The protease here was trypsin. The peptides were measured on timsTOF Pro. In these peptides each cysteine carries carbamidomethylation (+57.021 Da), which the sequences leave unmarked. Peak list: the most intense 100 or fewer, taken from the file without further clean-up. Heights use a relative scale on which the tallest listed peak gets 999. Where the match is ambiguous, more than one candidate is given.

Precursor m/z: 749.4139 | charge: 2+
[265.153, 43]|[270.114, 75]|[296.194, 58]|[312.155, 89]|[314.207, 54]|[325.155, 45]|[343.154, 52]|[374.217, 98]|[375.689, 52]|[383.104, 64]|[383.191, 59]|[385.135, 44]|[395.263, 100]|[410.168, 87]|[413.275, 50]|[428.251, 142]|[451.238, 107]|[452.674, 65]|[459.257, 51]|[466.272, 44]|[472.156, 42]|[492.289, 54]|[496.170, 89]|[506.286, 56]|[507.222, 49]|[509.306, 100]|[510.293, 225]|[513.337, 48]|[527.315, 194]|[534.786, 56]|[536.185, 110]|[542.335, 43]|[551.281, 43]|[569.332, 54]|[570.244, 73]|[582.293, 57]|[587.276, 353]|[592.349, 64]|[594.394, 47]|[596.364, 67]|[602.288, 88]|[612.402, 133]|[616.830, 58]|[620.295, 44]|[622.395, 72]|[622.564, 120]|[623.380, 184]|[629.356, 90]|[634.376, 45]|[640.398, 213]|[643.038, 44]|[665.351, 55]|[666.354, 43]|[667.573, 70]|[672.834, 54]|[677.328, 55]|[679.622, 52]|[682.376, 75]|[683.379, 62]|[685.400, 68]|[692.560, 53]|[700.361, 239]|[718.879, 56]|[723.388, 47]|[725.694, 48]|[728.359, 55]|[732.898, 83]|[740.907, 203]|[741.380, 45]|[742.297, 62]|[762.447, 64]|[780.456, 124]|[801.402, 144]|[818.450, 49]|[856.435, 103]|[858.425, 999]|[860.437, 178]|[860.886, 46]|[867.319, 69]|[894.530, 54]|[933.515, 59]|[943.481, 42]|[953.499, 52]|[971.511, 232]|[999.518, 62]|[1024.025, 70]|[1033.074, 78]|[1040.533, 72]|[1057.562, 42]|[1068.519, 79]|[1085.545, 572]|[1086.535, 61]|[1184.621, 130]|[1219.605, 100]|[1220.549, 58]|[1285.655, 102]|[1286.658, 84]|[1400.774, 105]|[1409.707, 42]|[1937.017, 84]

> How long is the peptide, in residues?
The peptide is 14 residues long.

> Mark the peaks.
y5+ 587.276; y6+ +L 700.361; y7+ +T 801.402; y8+ +G 858.425; y9+ +I 971.511; y10+ +N 1085.545; y11+ +V 1184.621; y12+ +T 1285.655; b3+ +VLT 314.207; b4+ +V 413.275; b5+ +N 527.315; b6+ +I 640.398; y5-NH3+ 570.244; y9-H2O+ 953.499; y10-NH3+ 1068.519; b3-H2O+ 296.194; b4-H2O+ 395.263; b5-H2O+ 509.306; b5-NH3+ 510.293; b6-H2O+ 622.395; b6-NH3+ 623.380; b8-H2O+ 780.456; b9-NH3+ 894.530; a6+ 612.402; precursor-NH3++ 740.907; LTVN internal 428.251; y12+ isotope 1286.658

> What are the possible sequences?
VLTVNIGTLPDEAR
Estimated confidence: confident